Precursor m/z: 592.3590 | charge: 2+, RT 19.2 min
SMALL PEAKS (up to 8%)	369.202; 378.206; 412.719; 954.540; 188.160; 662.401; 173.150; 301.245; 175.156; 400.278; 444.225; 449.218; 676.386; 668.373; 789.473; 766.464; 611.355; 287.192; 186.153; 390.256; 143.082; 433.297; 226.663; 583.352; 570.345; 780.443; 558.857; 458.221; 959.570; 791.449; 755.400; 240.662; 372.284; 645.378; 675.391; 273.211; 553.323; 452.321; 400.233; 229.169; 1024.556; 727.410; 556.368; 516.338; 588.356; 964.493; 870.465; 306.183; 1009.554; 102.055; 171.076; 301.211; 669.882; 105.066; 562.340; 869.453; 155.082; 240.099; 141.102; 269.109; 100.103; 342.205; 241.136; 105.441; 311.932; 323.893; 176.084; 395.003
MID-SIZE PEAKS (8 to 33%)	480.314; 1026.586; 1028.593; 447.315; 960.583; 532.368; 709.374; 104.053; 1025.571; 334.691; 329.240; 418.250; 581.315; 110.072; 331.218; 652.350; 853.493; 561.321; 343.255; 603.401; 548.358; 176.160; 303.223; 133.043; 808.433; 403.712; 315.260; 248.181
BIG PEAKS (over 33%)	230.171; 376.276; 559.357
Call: (+229.16)-TSYAGVK(+229.16) (confidence 0.99)
Modifications: a TMT 6/10/11-plex tag on the N-terminus and a TMT 6/10/11-plex tag on K7
Calculated mass: 1182.7014 Da
Precursor error: +1.7 ppm
Intensity explained: 34%
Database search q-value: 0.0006
Organism: Homo sapiens
Precursor neutral mass: 1182.703 Da
Residues whose order the peaks leave open: none
Marked peaks: {"intact tag": 230.171, "a1": 303.223, "b1": 331.218, "y1": 376.276, "a2": 390.256, "b2-H2O": 400.233, "b2": 418.250, "y3": 532.368, "a3": 553.323, "b3": 581.315, "p-H2O++": 583.352, "y4": 603.401, "b4": 652.350, "b5": 709.374, "y5": 766.464, "a6": 780.443, "b6": 808.433, "y6": 853.493}

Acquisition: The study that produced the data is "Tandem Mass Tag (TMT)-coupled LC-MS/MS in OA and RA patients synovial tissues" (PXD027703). The sample was sourced from Homo sapiens. The sample: run type: fraction series; material: synovial tissue; mixed groups: rheumatoid arthritis pools and osteoarthritis pools; extract: high pH reversed-phase peptide fraction. Protein cleavage by trypsin. Spectra from Q Exactive, fragmentation method HCD.